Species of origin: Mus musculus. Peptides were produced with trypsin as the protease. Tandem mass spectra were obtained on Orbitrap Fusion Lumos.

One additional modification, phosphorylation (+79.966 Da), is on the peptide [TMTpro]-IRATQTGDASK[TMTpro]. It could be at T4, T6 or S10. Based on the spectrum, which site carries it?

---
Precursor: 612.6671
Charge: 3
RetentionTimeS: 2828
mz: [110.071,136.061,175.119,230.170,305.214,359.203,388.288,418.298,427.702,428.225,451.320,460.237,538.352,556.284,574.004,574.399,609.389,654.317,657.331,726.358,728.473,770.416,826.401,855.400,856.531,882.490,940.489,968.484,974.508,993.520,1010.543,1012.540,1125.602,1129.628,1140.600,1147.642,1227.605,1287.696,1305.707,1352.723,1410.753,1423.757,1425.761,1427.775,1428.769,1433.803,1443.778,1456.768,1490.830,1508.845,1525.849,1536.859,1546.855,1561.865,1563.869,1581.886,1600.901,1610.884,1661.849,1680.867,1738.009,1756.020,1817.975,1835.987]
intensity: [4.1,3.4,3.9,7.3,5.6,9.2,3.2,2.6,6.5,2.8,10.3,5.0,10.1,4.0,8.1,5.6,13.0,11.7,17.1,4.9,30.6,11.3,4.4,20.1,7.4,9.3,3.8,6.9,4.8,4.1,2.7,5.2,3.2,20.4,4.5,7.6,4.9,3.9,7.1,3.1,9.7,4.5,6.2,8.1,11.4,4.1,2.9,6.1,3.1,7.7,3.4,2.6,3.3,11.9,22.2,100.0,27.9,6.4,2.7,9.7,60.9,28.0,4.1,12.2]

T4 accounts for y6+ at 882.490 and y7+ at 1010.543, which T6 cannot do. T4, not S10, is consistent with y2+ at 538.352, y3+ at 609.389 and y6+ at 882.490. The modification is assigned to T4: [TMTpro]-IRAT[Phospho]QTGDASK[TMTpro].

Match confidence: very strong
Ions assigned: tag ion (305.214) | b1+ (418.298) | y1+ (451.320) | y2+ (538.352) | b2+ (574.399) | y3+ (609.389) | b4-H3PO4+ (728.473) | b5-H3PO4+ (856.531) | y6+ (882.490) | y7-NH3+ (993.520) | y7+ (1010.543) | b8-H3PO4+ (1129.628) | b8+ (1227.605) | b10-H3PO4+ (1287.696) | prec+ (1835.987)